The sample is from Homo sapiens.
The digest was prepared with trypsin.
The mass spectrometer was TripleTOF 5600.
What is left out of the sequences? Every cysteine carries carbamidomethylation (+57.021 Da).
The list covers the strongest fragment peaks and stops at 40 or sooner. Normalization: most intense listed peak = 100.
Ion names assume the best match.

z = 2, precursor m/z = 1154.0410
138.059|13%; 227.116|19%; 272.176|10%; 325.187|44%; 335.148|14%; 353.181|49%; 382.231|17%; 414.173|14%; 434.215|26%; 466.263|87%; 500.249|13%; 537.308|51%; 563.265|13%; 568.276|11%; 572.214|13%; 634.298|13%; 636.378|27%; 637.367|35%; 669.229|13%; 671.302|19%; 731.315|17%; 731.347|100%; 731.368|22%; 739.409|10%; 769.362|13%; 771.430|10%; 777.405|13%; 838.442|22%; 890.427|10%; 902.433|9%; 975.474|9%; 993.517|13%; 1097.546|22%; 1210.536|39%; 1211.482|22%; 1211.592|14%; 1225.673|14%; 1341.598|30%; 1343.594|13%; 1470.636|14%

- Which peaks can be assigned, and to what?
  y2 +CR = 335.148; y3 +V = 434.215; y4 +E = 563.265; y5 +A = 634.298; y6 +P = 731.347; y10 = 1210.536; y11 +M = 1341.598; y11 2+ = 671.302; b4 = 353.181; b5 +L = 466.263; b6 +A = 537.308; b7 +V = 636.378; b9 +MA = 838.442; b11 +QM = 1097.546; y8-H2O = 975.474; a4 = 325.187

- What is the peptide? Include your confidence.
  [Gln->pyro-Glu]-QAGLLAVMAQMGCYVPAEVCR, 90%

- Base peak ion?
  m/z 731.347 is due to y6, that is, the last 6 residues (PAEVCR), charge 1+.

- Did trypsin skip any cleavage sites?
  No missed cleavages.